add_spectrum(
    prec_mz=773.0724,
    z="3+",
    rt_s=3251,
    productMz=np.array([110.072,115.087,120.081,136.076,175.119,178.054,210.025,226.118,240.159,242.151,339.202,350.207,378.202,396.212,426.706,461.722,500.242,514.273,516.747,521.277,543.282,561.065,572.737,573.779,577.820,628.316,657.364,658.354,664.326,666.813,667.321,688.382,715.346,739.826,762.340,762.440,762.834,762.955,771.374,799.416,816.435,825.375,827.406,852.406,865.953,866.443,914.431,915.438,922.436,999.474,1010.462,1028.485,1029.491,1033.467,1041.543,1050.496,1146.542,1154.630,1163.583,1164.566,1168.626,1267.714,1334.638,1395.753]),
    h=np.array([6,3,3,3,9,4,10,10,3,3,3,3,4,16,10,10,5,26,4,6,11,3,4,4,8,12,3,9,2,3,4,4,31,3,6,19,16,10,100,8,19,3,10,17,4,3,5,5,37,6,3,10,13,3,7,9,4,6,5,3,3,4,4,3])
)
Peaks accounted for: 175.119 is y1 +R | 922.436 is y9 | 461.722 is y9²⁺ | 1050.496 is y10 +Q | 1163.583 is y11 +I | 688.382 is b6 | 816.435 is b7 +Q | 1041.543 is b9 +PQ | 521.277 is b9²⁺ | 1154.630 is b10 +L | 577.820 is b10²⁺ | 1267.714 is b11 +I | 1033.467 is y10-NH3 | 516.747 is y10-H2O²⁺ | 1146.542 is y11-NH3 | 573.779 is y11-NH3²⁺ | 799.416 is b7-NH3 | 339.202 is int(PQL) | 120.081 is immonium F | 136.076 is immonium Y
Leading candidate: RALFAEQPQLIQPGGNAYTSR - fairly confident
Theoretical neutral mass: 2316.1975 Da; Intensity explained: 26%; Bond coverage: 7 of 20; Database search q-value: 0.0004; From protein: C-phycocyanin beta subunit (cpcB, Q54714); Measured neutral mass: 2316.195 Da

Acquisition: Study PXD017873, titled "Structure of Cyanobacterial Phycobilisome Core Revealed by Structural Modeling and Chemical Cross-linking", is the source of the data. Organism of origin: Synechocystis sp. PCC 6803 substr. GT-S. The study aims to model the structure of the cyanobacterial phycobilisome core and its coupling to the photosystems. Isolated phycobilisome core preparations were cross-linked with an isotope-coded cross-linker, and the cross-links were identified by mass spectrometry. The cross-link restraints were combined with homology modeling. Conditions of this sample: treatment: BS3 chemical cross-linking. Protein cleavage by trypsin. Data were collected on Q Exactive HF.